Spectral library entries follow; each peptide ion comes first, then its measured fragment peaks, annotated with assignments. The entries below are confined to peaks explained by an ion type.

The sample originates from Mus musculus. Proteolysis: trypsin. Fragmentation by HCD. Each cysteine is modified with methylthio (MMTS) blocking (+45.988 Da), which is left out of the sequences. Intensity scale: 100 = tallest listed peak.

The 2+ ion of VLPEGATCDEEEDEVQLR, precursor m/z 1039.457
175.119,18.8 = y1
185.165,15.8 = a2
199.107,40.5 = internal-PE-CO
227.102,69.0 = internal-PE
284.125,83.3 = internal-PEG
288.203,16.2 = y2
355.162,58.3 = internal-PEGA
416.262,11.7 = y3
515.328,15.8 = y4
644.373,42.4 = y5
759.401,23.0 = y6
888.444,37.7 = y7
924.381,17.1 = y16-H2O++
933.386,22.0 = y16++
1017.487,48.2 = y8
1146.526,46.0 = y9
1261.557,64.9 = y10
1410.537,67.1 = y11
1511.596,100.0 = y12
1582.624,12.5 = y13
1583.624,14.7 = y13 isotope
1639.653,56.8 = y14
1640.659,62.5 = y14 isotope
1865.737,37.3 = y16
Certainty: high, 99%

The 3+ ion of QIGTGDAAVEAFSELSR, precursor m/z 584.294
158.092,15.1 = y1-NH3
175.119,22.4 = y1
201.087,9.0 = internal-EA
201.123,19.7 = internal-LS
214.155,6.3 = a2
217.082,6.0 = internal-SE
229.118,15.5 = internal-VE
242.149,4.7 = b2
262.151,22.6 = y2
299.171,6.9 = b3
331.125,4.7 = internal-GTGD
375.236,26.7 = y3
383.193,5.1 = b4-NH3
504.278,25.4 = y4
554.257,8.5 = b6-H2O
555.239,7.0 = b6-NH3
572.270,5.7 = b6
573.302,4.6 = y5-H2O
591.310,89.1 = y5
625.294,22.1 = b7-H2O
626.277,19.3 = b7-NH3
643.306,17.8 = b7
696.333,41.3 = b8-H2O
714.342,45.9 = b8
738.379,100.0 = y6
795.400,9.0 = b9-H2O
809.415,82.7 = y7
813.409,15.8 = b9
920.450,20.8 = y8-H2O
938.459,84.8 = y8
1037.522,8.3 = y9
Certainty: high, 99%

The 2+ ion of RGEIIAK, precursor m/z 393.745
147.113,45.6 = y1
197.103,1.0 = b2-NH3
200.139,9.6 = y2-H2O
201.124,4.3 = y2-NH3
218.150,43.2 = y2
285.174,1.6 = b5++
300.156,1.1 = internal-GEI
315.178,2.6 = a3
326.146,3.1 = b3-NH3
331.234,3.8 = y3
343.173,31.0 = b3
385.232,4.0 = p-NH3++
428.262,17.6 = a4
438.246,1.2 = b4-H2O
439.230,6.5 = b4-NH3
444.318,1.5 = y4
456.257,100.0 = b4
541.346,65.6 = a5
552.314,5.8 = b5-NH3
569.341,87.5 = b5
612.383,57.0 = a6
623.352,3.0 = b6-NH3
630.382,1.9 = y6
640.378,56.0 = b6
Certainty: high, 99%

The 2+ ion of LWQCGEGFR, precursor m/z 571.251
84.045,15.1 = imm E-H2O
86.097,100.0 = imm L/I
101.071,19.0 = imm Q
102.055,16.8 = imm E
120.081,78.4 = imm F
159.092,21.9 = imm W
175.119,14.5 = y1
177.102,5.9 = internal-GF-CO
205.098,3.2 = internal-GF
272.176,25.3 = a2
300.170,18.4 = b2
315.144,3.1 = internal-WQ
379.208,3.5 = y3
412.661,3.3 = y7-H2O++
565.273,3.9 = y5
714.271,34.8 = y6
825.303,18.6 = y7-NH3
842.327,56.5 = y7
1028.406,3.8 = y8
Certainty: high, 99%

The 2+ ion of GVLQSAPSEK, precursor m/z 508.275
147.113,19.6 = y1
157.097,21.2 = b2
216.098,5.7 = internal-QS
242.150,31.7 = internal-LQ
270.181,13.6 = b3
364.682,13.4 = y7-H2O++
373.687,7.3 = y7++
421.225,6.0 = y8-H2O++
421.713,11.4 = y8-NH3++
430.231,13.7 = y8++
460.240,45.5 = y4
531.278,18.3 = y5
618.309,100.0 = y6
728.357,11.3 = y7-H2O
729.336,31.1 = y7-NH3
746.368,48.9 = y7
859.451,36.6 = y8
Certainty: high, 99%

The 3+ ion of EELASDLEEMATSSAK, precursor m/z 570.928
129.102,48.8 = y1-H2O
130.086,18.8 = y1-NH3
147.113,45.1 = y1
185.128,13.2 = internal-LA
201.123,17.8 = y2-NH3
215.139,11.4 = internal-EL-CO
218.149,12.2 = y2
229.118,18.4 = internal-DL
231.097,15.9 = a2
241.081,13.4 = b2-H2O
243.134,10.9 = internal-EL
259.092,34.2 = b2
274.103,15.4 = internal-ASD
305.181,11.3 = y3
354.166,40.0 = b3-H2O
372.175,13.1 = b3
387.185,11.3 = internal-LASD
392.213,47.2 = y4
425.202,38.7 = b4-H2O
493.261,72.2 = y5
564.297,100.0 = y6
627.263,9.2 = b6-H2O
645.271,19.3 = b6
695.340,85.2 = y7
758.355,10.6 = b7
806.373,10.2 = y8-H2O
824.377,81.1 = y8
887.395,10.6 = b8
935.420,12.5 = y9-H2O
953.419,38.9 = y9
Certainty: high, 99%